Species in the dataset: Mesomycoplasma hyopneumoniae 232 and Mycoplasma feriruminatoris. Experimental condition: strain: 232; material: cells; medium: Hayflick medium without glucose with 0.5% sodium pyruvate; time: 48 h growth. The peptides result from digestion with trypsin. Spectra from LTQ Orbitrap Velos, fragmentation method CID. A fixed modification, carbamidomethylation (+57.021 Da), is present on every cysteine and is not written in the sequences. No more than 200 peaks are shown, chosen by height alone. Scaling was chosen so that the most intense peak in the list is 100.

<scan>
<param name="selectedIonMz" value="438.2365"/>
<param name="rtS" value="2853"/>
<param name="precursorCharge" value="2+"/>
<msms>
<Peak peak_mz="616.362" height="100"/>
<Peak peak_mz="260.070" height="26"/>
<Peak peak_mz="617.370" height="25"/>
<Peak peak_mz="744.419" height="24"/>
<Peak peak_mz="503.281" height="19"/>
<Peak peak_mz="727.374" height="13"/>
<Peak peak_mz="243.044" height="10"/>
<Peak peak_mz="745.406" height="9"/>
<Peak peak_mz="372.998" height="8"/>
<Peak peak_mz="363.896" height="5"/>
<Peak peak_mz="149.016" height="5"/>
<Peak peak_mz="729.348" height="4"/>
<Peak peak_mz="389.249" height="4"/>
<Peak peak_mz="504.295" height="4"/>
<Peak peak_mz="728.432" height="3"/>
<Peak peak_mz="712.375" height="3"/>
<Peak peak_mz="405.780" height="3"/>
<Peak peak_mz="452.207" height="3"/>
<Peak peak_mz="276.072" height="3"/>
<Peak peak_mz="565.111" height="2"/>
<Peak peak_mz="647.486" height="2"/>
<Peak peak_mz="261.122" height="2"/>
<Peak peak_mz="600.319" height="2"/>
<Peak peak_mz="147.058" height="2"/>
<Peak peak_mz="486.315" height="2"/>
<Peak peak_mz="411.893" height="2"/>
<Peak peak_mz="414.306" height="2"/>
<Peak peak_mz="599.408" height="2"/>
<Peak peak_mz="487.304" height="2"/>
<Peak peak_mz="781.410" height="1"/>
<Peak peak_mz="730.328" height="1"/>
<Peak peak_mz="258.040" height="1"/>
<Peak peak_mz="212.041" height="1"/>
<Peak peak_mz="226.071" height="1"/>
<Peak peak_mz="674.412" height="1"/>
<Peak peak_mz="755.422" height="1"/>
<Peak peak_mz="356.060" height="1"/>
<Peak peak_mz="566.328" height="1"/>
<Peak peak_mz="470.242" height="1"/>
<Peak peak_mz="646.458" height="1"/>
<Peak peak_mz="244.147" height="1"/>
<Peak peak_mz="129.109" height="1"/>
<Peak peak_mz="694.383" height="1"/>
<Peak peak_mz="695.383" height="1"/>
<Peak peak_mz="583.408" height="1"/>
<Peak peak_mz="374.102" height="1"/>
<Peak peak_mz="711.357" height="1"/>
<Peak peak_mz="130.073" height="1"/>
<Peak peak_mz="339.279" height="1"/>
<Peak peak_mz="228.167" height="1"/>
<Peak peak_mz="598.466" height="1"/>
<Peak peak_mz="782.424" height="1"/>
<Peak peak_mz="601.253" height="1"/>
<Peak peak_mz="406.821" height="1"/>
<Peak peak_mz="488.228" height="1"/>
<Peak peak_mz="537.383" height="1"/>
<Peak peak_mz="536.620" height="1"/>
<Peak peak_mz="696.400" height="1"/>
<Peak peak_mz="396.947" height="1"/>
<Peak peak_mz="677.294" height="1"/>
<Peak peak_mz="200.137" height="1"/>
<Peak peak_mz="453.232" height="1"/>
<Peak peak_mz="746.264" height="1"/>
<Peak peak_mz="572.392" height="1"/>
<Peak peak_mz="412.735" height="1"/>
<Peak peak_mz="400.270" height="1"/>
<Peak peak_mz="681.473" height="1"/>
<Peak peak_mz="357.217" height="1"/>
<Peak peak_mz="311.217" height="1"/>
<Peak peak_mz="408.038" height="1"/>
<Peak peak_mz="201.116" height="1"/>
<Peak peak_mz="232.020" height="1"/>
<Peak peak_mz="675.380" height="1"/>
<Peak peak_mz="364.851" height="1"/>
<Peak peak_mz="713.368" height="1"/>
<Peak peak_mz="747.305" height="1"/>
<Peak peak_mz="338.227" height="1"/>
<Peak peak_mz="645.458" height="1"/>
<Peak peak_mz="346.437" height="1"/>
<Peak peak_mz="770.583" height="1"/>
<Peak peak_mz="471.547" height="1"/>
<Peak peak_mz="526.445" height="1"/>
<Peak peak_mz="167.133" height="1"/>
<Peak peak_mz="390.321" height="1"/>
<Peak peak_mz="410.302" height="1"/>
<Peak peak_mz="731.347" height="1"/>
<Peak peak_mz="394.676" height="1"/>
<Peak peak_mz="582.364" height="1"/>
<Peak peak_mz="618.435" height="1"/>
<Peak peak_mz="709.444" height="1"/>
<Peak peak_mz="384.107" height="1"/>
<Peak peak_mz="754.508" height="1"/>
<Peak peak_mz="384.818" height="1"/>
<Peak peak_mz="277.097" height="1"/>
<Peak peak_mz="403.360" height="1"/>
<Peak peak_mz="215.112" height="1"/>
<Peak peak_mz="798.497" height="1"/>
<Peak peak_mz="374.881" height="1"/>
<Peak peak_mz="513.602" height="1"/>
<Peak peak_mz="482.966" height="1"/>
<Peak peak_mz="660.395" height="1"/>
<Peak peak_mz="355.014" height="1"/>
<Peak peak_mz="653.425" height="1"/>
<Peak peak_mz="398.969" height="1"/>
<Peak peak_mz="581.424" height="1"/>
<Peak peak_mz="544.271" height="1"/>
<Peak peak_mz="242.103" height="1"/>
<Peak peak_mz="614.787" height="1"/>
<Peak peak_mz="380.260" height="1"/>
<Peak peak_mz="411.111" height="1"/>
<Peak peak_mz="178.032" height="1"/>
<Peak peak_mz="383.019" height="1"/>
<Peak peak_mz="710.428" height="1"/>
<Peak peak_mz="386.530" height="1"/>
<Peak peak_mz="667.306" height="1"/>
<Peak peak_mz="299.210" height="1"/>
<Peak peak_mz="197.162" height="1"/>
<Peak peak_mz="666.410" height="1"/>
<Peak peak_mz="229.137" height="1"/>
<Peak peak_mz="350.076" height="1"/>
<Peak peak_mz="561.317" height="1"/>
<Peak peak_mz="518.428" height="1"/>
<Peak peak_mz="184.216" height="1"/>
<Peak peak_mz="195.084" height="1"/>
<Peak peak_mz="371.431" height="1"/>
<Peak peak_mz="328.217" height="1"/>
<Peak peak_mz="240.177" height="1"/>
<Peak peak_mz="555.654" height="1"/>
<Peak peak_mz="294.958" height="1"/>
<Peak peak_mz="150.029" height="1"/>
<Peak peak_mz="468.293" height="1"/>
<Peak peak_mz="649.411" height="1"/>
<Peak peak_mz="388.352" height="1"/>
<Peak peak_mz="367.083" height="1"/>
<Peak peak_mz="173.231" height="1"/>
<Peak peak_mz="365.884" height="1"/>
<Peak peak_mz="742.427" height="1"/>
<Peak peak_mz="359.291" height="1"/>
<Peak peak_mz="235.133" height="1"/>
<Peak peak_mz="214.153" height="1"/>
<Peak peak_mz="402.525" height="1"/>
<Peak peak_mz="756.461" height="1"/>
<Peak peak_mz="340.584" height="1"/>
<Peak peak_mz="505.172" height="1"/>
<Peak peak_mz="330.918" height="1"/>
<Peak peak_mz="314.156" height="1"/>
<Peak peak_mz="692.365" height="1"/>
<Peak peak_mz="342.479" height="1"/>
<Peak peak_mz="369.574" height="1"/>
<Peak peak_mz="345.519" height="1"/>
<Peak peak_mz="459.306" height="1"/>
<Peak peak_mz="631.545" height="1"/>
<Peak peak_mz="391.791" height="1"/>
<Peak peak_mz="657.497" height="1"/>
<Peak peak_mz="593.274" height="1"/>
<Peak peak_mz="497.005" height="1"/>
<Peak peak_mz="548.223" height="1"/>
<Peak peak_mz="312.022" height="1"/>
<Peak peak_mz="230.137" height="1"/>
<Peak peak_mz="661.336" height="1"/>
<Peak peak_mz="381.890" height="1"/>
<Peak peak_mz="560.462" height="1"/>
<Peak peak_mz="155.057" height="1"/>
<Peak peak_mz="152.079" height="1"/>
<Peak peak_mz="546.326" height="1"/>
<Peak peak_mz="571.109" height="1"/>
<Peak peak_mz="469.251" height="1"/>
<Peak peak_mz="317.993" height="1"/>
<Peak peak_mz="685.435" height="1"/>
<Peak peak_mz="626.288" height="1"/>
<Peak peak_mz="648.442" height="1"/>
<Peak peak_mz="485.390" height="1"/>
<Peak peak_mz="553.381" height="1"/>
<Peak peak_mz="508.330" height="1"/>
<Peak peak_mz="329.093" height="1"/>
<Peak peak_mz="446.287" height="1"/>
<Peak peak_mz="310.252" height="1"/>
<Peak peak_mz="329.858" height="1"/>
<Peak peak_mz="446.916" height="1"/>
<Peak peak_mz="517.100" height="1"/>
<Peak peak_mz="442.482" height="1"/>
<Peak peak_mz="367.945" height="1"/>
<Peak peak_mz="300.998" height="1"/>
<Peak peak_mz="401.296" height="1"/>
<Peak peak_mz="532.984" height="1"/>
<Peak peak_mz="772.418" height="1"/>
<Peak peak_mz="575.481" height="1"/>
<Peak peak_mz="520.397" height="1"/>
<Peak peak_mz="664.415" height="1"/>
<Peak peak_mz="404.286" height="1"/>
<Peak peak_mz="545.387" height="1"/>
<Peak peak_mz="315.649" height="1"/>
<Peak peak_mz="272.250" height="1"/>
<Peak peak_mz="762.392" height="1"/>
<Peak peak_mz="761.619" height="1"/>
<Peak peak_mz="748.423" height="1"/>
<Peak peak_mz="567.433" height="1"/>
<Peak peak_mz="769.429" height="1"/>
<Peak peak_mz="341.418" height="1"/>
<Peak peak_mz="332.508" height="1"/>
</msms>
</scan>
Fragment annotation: 242.10 is b_2-18; 389.25 is y_3; 503.28 is y_4; 600.32 is b_5; 616.36 is y_5; 617.37 is y_5+i; 711.36 is b_6-18; 727.37 is y_6-17; 729.35 is b_6; 744.42 is y_6
ID: MQINLEK, 0.99
PTMs: none | Theoretical neutral mass: 874.4582 Da | Precursor error: +0.2 ppm | Bonds covered: 6 of 6 | Protein's organism: Mesomycoplasma hyopneumoniae